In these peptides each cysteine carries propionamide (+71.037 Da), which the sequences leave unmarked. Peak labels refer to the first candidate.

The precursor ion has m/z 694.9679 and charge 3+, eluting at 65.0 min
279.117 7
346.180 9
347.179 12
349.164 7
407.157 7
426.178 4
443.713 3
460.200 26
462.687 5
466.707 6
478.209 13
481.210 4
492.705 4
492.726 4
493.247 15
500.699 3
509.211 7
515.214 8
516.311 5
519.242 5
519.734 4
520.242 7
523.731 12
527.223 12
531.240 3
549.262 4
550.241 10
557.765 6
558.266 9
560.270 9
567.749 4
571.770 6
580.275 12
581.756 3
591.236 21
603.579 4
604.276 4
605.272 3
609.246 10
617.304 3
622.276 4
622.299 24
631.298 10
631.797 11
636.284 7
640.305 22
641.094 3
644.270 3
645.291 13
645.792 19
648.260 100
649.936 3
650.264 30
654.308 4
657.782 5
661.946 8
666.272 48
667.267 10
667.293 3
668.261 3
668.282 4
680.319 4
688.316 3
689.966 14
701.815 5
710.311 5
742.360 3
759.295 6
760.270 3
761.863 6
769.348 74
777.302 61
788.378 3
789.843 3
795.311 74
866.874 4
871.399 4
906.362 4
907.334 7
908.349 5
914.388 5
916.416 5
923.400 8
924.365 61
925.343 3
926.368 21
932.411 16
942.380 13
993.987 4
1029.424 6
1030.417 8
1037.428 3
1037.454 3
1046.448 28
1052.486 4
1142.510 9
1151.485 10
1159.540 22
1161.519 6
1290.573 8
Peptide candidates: no reliable match

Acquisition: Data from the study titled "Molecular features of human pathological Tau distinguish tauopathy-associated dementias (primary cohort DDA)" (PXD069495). Source species: Homo sapiens. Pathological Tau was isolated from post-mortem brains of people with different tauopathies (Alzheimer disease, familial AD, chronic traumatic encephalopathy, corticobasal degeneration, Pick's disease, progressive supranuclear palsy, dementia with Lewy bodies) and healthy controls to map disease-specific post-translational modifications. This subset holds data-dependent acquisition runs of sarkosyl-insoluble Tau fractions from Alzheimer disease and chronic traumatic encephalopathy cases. Experimental condition: material: cerebral cortex; clinical group: chronic traumatic encephalopathy; extract: sarkosyl-insoluble fraction. Proteins were cut into peptides with trypsin. Instrument | timsTOF Pro.